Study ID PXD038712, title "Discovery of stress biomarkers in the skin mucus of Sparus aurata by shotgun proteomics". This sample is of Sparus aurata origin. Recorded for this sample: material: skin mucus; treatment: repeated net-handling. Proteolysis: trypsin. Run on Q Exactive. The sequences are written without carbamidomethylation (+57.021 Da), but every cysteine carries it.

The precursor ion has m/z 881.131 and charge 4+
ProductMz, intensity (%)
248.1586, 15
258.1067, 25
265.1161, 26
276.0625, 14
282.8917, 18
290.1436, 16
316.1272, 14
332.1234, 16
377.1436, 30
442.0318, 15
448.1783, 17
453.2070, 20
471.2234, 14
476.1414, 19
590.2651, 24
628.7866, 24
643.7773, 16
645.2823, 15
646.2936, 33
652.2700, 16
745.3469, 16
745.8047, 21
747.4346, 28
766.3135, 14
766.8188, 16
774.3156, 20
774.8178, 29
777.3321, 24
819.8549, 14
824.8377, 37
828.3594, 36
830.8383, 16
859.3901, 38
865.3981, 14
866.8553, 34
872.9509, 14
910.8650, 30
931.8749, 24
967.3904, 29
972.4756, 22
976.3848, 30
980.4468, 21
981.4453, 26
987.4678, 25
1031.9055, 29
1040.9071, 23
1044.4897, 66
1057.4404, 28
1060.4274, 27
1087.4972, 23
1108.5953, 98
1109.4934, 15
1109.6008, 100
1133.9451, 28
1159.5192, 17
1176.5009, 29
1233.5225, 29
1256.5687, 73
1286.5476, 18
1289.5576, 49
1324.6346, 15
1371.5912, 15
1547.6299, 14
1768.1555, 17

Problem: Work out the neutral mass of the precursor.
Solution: 3520.495 Da, where the mass equals 4 times (m/z − 1.00728).

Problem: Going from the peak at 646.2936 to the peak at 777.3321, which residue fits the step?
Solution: The gap amounts to 131.0385; the matching residue is methionine (M) at residue mass 131.0405.

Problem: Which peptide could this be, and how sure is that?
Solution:
1. IEHTYTGGLDSDLGEAMAECDPDGPLMCHTTK, probability 99%

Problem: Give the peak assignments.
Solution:
* 248.1586 = y2
* 646.2936 = y5
* 777.3321 = y6
* 987.4678 = y8
* 1044.4897 = y9
* 1159.5192 = y10
* 1256.5687 = y11
* 628.7866 = y11++
* 1371.5912 = y12
* 766.3135 = y13++
* 830.8383 = y14++
* 931.8749 = y16++
* 967.3904 = y17++
* 1031.9055 = y18++
* 1060.4274 = y19++
* 745.3469 = b6
* 859.3901 = b8
* 972.4756 = b9
* 1087.4972 = b10
* 1289.5576 = b12
* 645.2823 = b12++
* 258.1067 = int GEA
* 332.1234 = int EAM
* 476.1414 = int AECD
* 766.8188 = y13++ M+1